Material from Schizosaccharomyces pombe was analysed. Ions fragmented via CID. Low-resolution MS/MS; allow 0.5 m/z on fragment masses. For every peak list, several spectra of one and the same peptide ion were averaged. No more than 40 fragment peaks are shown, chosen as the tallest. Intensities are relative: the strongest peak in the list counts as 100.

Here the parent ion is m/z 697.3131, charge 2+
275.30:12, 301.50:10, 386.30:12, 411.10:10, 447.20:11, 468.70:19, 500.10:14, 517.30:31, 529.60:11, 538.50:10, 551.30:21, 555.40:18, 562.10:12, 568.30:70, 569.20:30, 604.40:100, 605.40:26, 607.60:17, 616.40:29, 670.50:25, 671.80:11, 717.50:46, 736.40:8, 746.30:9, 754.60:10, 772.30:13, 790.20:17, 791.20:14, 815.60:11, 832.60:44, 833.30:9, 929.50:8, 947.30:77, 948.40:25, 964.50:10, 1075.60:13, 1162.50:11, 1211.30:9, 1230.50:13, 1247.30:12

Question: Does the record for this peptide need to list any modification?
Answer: Modifications to report: none.

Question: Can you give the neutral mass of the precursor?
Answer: Taking the proton mass 1.00728 off the m/z and then multiplying by 2 gives 1392.612 Da.

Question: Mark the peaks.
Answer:
y(2): 275.30
y(4): 517.30
y(5): 604.40
y(6): 717.50
y(7): 832.60
y(8): 947.30
y(9): 1075.60
y(9)²⁺: 538.50
y(10): 1162.50
b(5): 447.20
b(6): 562.10
b(8): 790.20
y(3)-NH3: 386.30
y(8)-H2O: 929.50
b(8)-H2O: 772.30
b(12)-NH3: 1230.50
y(5)+i: 605.40
y(8)+i: 948.40

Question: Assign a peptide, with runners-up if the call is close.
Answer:
#1 SGSSQDDLSNQQK - almost certain, 99%

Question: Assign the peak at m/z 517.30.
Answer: The peak at m/z 517.30 belongs to y(4), i.e. the last 4 residues (NQQK), charge 1+.

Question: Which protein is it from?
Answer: Protein CASP (coy1, O59795), residues 269 to 281.